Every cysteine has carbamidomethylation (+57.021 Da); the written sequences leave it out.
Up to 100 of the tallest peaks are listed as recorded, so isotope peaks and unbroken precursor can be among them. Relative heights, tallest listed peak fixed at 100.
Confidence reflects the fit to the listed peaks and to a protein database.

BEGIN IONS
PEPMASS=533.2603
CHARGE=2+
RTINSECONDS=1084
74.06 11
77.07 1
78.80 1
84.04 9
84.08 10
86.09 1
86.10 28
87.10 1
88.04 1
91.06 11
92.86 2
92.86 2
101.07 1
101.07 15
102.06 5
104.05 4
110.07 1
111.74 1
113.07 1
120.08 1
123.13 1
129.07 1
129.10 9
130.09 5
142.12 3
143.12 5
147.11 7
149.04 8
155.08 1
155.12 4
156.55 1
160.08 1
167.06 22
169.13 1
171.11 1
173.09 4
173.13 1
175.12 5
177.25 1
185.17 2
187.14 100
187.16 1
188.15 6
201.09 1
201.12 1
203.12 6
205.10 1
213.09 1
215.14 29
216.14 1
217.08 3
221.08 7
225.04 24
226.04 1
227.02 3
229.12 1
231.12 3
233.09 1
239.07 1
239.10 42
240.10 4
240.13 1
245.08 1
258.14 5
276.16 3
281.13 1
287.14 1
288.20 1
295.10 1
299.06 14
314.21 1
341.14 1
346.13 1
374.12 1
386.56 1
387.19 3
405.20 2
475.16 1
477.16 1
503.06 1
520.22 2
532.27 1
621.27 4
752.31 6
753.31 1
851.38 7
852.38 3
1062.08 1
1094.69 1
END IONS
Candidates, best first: {"TLVMTDEEK": "99%"}
Mods: none
Chemical formula: C44H76N10O18S
Precursor mass error: +0.1 ppm
Explained intensity: 57%
Bonds covered: 7 of 8
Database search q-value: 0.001
From protein: ATP-dependent zinc metalloprotease FtsH (ftsH, A0ABX6EL34)
Order not fixed by the main ion series: T1-L2
Fragment ions:
74.06 → a1
84.04 → imm. E-H2O
84.08 → imm. K-NH3
86.10 → imm. L/I
87.10 → imm. L/I 13C
88.04 → imm. D
102.06 → imm. E
104.05 → imm. M
129.10 → y1-H2O
130.09 → y1-NH3
147.11 → y1
187.14 → a2
188.15 → a2 13C
203.12 → int VM-CO
205.10 → int MT-CO
215.14 → b2
216.14 → b2 13C
217.08 → int TD
231.12 → int VM
233.09 → int MT
245.08 → int DE
258.14 → y2-H2O
276.16 → y2
314.21 → b3
346.13 → int TDE
374.12 → int DEE
387.19 → y3-H2O
405.20 → y3
520.22 → y4
621.27 → y5
752.31 → y6
753.31 → y6 13C
851.38 → y7
852.38 → y7 13C

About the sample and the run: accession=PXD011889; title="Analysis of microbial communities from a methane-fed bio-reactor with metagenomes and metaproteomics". Conditions of this sample: organism: bioreactor microbial community (Methylocystis, Pseudoxanthomonas, Meiothermus); treatment: methane with selenate as electron acceptor. Digestion protease: trypsin. The measurements used Q Exactive Plus as the mass spectrometer and HCD for fragmentation.